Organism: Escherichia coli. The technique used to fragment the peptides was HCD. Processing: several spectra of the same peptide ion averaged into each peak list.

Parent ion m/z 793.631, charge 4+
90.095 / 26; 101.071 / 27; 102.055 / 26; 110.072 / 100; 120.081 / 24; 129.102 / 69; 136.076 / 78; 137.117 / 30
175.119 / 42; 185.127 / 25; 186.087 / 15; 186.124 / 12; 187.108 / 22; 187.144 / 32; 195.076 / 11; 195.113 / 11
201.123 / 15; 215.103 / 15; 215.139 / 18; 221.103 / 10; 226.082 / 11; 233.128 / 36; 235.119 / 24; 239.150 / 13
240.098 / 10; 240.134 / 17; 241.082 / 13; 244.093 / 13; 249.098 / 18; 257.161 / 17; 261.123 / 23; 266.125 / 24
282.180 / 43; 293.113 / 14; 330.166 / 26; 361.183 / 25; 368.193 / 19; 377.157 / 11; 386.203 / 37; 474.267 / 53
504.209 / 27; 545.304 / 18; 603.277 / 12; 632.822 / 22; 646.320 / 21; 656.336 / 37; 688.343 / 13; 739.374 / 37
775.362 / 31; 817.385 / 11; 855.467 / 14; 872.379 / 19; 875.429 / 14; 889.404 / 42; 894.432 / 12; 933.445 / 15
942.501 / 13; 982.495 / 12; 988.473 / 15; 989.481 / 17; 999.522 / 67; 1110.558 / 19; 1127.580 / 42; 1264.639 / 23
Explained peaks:
y1 175.12
y3 361.18
y4 474.27
y5 545.30
b2 257.16
b3 386.20
b5 646.32
b6 775.36
b7 889.40
b8 988.47
y6-NH3 656.34
b2-H2O 239.15
b2-NH3 240.13
b2-H2O(2+) 120.08
b3-H2O 368.19
b4-H2O(2+) 233.13
b7-NH3 872.38
internal-AL 185.13
internal-QG 186.09
internal-SV 187.11
internal-TL-CO 187.14
internal-VT 201.12
internal-DV 215.10
internal-TL 215.14
internal-EN-H2O 226.08
internal-EN 244.09
internal-PY 261.12
internal-QH 266.13
internal-YE 293.11
internal-TLD 330.17
internal-PYEN 504.21
internal-PYENV 603.28
Q immonium 101.07
E immonium 102.06
H immonium 110.07
Y immonium 136.08
b8+i 989.48
Candidate peptides:
1) KQEPYENVTLDVEEQHQGSVM(+57.02)QALGER - likely
2) KQEPYENVTLDVEEQH(+57.02)QGSVMQALGER - long shot